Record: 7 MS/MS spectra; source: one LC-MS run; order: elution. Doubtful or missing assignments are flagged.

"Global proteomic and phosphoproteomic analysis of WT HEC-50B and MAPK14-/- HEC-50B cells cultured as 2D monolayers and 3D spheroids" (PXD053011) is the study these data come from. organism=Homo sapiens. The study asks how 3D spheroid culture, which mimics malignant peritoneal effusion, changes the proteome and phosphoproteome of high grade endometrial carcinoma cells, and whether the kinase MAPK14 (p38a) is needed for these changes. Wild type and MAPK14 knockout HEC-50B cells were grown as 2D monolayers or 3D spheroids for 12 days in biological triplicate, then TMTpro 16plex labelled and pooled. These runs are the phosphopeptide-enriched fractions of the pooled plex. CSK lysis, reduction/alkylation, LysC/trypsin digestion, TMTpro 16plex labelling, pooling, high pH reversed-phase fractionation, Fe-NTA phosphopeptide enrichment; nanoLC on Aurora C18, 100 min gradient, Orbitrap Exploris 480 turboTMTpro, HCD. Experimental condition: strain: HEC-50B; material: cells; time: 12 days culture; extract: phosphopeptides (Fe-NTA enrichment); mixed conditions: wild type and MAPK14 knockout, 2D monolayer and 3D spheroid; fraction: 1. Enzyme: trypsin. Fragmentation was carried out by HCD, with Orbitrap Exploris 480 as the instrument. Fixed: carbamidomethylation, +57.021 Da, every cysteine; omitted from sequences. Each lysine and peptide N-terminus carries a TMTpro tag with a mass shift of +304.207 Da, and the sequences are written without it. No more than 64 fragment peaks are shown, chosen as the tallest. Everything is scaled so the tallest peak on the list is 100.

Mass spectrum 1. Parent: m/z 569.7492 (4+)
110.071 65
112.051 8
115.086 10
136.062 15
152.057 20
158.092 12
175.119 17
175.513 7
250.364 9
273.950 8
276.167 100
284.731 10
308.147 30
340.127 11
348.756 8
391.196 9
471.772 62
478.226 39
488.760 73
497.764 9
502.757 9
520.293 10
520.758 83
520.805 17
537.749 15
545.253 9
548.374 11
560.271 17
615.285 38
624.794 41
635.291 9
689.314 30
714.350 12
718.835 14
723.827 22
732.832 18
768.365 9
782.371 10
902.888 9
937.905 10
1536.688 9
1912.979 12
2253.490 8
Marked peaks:
175.119 → y1
276.167 → y2
391.196 → y3
478.226 → y4
615.285 → y5
308.147 → y5^2
714.350 → y6
902.888 → y16^2
158.092 → y1-NH3
502.757 → b7-H3PO4^2
560.271 → b8-H3PO4^2
624.794 → b9-H3PO4^2
689.314 → b10-H3PO4^2
732.832 → b11-H3PO4^2
782.371 → b12-H3PO4^2
545.253 → p-H3PO4^4
340.127 → internal HSD
110.071 → imm(H)
Candidates, best first:
#1 S(ph)SDRQGSDEESVHSDTR (0.80)
#2 SSDRQGS(ph)DEESVHSDTR (0.10)
#3 SS(ph)DRQGSDEESVHSDTR (0.10)
Positional isomers that this scan does not fully resolve.

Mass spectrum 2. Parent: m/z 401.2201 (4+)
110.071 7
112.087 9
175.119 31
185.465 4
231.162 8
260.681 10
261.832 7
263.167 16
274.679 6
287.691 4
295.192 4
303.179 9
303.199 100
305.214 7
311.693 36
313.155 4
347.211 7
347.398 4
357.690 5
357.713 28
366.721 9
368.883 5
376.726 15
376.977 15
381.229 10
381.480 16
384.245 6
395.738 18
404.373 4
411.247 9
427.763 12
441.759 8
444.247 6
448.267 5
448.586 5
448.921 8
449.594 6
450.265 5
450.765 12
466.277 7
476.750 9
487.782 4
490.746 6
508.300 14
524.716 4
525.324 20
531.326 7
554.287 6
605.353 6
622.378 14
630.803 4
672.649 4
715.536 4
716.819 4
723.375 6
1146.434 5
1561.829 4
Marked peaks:
175.119 → y1
525.324 → y4
263.167 → y4^2
622.378 → y5
311.693 → y5^2
347.211 → y6^2
395.738 → y7^2
231.162 → b1^2
274.679 → b2^2
490.746 → b6^2
411.247 → y3-NH3
508.300 → y4-NH3
605.353 → y5-NH3
303.179 → y5-NH3^2
531.326 → b2-NH3
357.713 → b4-H3PO4^2
441.759 → b6-H3PO4^2
376.726 → p-H3PO4^4
448.267 → internal PPPR
112.087 → imm(R-NH3)
305.214 → whole tag
376.977 → p-H3PO4^4+i
Candidates, best first:
#1 RSPS(ph)PAPPPRR (0.85)
#2 RS(ph)PSPAPPPRR (0.10)
Positional isomers that this scan does not fully resolve.
Share of listed intensity explained: 48%

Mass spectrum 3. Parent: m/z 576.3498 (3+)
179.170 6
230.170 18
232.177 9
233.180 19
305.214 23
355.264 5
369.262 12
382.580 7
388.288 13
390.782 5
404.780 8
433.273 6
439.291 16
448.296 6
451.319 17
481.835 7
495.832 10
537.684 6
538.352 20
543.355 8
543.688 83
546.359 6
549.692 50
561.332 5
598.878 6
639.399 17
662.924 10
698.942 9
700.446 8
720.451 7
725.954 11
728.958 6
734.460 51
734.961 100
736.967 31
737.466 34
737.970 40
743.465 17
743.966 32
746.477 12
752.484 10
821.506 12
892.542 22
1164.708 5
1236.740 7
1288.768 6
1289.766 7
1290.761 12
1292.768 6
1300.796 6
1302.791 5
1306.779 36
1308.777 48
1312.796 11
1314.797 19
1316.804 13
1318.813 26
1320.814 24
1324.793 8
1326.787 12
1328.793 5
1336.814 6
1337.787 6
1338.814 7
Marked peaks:
451.319 → y1
538.352 → y2
639.399 → y3
752.484 → y4
369.262 → b1^2
404.780 → b2^2
821.506 → y5-H3PO4
892.542 → y6-H3PO4
439.291 → b3-H3PO4^2
495.832 → b4-H3PO4^2
546.359 → b5-H3PO4^2
543.688 → p-H3PO4^3
305.214 → whole tag
Candidates, best first:
#1 KAS(ph)LTSK (0.98)
Share of listed intensity explained: 24%

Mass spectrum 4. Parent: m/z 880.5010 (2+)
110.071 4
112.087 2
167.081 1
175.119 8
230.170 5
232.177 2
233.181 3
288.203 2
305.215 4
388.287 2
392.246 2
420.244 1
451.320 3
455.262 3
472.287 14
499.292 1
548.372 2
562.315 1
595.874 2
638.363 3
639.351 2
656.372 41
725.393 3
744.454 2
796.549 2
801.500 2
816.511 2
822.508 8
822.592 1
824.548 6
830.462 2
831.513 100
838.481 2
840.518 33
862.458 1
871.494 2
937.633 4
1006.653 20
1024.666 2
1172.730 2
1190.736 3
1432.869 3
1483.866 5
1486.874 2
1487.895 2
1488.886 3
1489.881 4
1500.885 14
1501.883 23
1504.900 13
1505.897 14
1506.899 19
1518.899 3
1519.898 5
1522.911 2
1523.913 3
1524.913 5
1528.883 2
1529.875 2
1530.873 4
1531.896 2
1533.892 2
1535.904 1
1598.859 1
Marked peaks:
175.119 → y1
288.203 → y2
472.287 → y4
656.372 → y6
392.246 → b1
824.548 → b2
937.633 → b3
455.262 → y4-NH3
638.363 → y6-H2O
639.351 → y6-NH3
725.393 → y7-H3PO4
838.481 → y8-H3PO4
1006.653 → b4-H3PO4
1190.736 → b6-H3PO4
595.874 → b6-H3PO4^2
1487.895 → b9-H3PO4
744.454 → b9-H3PO4^2
796.549 → a2
831.513 → p-H3PO4^2
871.494 → p-H2O^2
112.087 → imm(R-NH3)
305.215 → whole tag
1488.886 → b9-H3PO4+i
1489.881 → b9-H3PO4+2i
Candidates, best first:
#1 SKLS(ph)PSPSLR (0.98)
Share of listed intensity explained: 53%

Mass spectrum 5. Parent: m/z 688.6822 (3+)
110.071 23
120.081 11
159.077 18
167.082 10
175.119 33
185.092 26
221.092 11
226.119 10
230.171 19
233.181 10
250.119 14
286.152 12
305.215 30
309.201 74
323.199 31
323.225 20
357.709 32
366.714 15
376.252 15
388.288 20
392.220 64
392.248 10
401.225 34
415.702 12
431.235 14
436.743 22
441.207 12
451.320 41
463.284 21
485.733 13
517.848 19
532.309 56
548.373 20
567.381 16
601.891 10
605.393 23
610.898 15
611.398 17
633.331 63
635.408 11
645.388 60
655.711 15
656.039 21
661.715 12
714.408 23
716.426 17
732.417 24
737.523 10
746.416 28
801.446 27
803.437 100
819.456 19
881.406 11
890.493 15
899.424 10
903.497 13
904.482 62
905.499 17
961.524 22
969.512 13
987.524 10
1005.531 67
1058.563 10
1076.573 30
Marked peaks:
175.119 → y1
431.235 → y3
633.331 → y5
746.416 → y6
803.437 → y7
904.482 → y8
1005.531 → y9
1076.573 → y10
392.248 → b1
463.284 → b2
286.152 → y2-NH3
987.524 → y9-H2O
1058.563 → y10-H2O
532.309 → b3-H3PO4
645.388 → b4-H3PO4
732.417 → b5-H3PO4
819.456 → b6-H3PO4
899.424 → b6-H2O
890.493 → b7-H3PO4
961.524 → b8-H3PO4
159.077 → internal SA
305.215 → whole tag
Candidates, best first:
#1 SAS(ph)LSSAATTGLTTQQR (0.98)
Share of listed intensity explained: 46%

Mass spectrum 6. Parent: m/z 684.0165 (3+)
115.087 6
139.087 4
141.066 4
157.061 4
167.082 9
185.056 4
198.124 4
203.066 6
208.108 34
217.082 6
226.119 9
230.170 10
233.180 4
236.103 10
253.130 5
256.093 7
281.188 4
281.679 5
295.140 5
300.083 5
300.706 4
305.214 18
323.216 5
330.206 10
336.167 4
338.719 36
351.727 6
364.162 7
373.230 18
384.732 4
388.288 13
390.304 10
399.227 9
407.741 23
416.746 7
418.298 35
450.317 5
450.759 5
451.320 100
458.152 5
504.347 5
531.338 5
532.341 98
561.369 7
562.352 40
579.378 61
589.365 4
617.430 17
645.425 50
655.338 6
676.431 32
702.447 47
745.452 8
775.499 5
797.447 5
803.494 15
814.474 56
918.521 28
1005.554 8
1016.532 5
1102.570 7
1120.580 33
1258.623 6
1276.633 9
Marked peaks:
451.320 → y1
579.378 → y2
676.431 → y3
338.719 → y3^2
418.298 → b1
532.341 → b2
645.425 → b3
702.447 → b4
803.494 → b5
918.521 → b6
1005.554 → b7
1120.580 → b8
561.369 → y2-H2O
562.352 → y2-NH3
281.679 → y2-NH3^2
330.206 → y3-NH3^2
745.452 → y4-H3PO4
373.230 → y4-H3PO4^2
416.746 → y5-H3PO4^2
1102.570 → b8-H2O
1276.633 → b10-H3PO4
390.304 → a1
504.347 → a2
617.430 → a3
775.499 → a5
185.056 → internal DS-H2O
198.124 → internal PQ-CO
203.066 → internal DS
217.082 → internal TD
226.119 → internal PQ
305.214 → whole tag
Candidates, best first:
#1 LNLGTDSDSS(ph)PQK (0.98)
Share of listed intensity explained: 72%

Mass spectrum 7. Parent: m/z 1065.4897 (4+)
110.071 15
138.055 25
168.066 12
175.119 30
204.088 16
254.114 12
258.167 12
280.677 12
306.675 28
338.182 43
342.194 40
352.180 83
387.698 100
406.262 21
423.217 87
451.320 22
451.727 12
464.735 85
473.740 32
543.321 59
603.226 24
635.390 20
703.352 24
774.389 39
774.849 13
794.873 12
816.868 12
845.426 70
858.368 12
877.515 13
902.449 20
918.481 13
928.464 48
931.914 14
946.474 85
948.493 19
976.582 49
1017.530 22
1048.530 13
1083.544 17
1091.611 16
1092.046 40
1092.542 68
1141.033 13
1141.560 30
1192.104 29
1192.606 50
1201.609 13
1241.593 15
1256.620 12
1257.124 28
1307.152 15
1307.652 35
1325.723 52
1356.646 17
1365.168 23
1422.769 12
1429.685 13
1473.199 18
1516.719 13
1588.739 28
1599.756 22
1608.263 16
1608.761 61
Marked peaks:
175.119 → y1
635.390 → y5
877.515 → y7
976.582 → y8
1091.611 → y9
1325.723 → y11
1141.033 → y20^2
406.262 → b1
543.321 → b2
703.352 → b3
352.180 → b3^2
774.389 → b4
387.698 → b4^2
845.426 → b5
423.217 → b5^2
946.474 → b6
473.740 → b6^2
774.849 → b12^2
1048.530 → y19-H3PO4^2
1092.046 → y20-H3PO4^2
1192.104 → y22-H3PO4^2
1256.620 → y23-H3PO4^2
1307.152 → y24-H3PO4^2
1608.263 → y30-H3PO4^2
928.464 → b6-H2O
464.735 → b6-H2O^2
918.481 → a6
603.226 → internal PSSSED
110.071 → imm(H)
1092.542 → y20-H3PO4^2+i
1192.606 → y22-H3PO4^2+i
1257.124 → y23-H3PO4^2+i
1307.652 → y24-H3PO4^2+i
Candidates, best first:
#1 THCAATPSSSEDTETVSNSSEGRAS(ph)PHDVLETIFVR (0.70)
#2 THCAATPSSSEDTETVSNS(ph)SEGRASPHDVLETIFVR (0.15)
#3 THCAATPSSSEDTETVSNSS(ph)EGRASPHDVLETIFVR (0.15)
Positional isomers that this scan does not fully resolve.